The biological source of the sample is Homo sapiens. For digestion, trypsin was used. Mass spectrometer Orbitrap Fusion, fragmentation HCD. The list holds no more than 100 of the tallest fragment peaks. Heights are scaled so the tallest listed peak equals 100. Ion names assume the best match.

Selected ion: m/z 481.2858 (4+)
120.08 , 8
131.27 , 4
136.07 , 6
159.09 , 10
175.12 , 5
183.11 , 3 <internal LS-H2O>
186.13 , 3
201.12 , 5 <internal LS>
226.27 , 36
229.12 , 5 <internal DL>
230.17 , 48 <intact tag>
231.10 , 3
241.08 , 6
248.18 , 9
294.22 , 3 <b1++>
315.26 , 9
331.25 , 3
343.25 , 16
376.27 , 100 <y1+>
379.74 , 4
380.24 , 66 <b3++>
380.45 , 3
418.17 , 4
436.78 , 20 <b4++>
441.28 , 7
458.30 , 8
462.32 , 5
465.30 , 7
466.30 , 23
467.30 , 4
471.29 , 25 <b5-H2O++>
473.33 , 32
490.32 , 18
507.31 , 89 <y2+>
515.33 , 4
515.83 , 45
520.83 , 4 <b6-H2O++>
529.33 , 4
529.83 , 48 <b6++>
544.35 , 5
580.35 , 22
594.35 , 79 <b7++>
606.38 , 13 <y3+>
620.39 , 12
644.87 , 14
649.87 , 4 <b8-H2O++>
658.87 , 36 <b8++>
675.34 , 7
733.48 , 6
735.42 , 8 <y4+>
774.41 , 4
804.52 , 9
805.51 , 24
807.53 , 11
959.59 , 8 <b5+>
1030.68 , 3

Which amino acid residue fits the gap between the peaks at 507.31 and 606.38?
Delta = 99.07; match: valine (V) (residue mass 99.07).

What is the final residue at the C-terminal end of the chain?
K, that is, lysine.

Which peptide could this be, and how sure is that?
(tmt)-K(tmt)GDLSVEEVMK(tmt) [very strong]

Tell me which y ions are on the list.
y1, y2, y3 and y4.

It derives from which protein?
Uncharacterized protein KIAA1143 (KIAA1143, Q96AT1), residues 64 to 74.

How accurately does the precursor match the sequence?
Calculation gives m/z 481.2863, hence an error of -1.1 ppm.

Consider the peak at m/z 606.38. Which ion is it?
Ion: y3+. m/z: 606.38. Corresponds to the last 3 residues (VMK), charge 1+.